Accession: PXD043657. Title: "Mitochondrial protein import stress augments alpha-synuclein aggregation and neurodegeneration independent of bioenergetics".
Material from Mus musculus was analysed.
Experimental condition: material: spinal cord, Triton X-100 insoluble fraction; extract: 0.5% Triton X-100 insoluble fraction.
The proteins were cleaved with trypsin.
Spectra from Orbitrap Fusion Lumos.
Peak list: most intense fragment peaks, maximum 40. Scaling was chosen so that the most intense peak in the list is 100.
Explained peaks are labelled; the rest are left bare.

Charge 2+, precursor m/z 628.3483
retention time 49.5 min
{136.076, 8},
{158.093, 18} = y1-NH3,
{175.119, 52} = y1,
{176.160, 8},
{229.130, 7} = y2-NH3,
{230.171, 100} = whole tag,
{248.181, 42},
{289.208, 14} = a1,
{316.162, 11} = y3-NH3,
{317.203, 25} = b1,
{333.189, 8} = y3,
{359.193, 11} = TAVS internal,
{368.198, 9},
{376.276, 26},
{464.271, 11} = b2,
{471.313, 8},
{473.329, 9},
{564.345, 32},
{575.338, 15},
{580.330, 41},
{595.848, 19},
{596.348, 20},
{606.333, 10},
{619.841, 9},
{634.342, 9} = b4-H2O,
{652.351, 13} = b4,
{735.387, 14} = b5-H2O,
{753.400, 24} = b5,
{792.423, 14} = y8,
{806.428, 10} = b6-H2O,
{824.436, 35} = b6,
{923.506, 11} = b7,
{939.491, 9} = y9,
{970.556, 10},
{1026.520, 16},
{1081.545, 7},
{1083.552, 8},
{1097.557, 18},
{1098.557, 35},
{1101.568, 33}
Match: [TMT6plex]-SFSTTAVSAR
Estimated confidence: almost certain, 99%
Competing matches: n/a
Modified residues: a TMT 6/10/11-plex tag on the N-terminus
Elemental formula: C51[13C]4H91N14[15N]O18
Calculated monoisotopic mass: 1254.6771 Da
Precursor mass error: +3.9 ppm
Explained intensity: 51%
Cleavages seen: 7 of 9
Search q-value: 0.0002
Peptide ends: one end was not made by the enzyme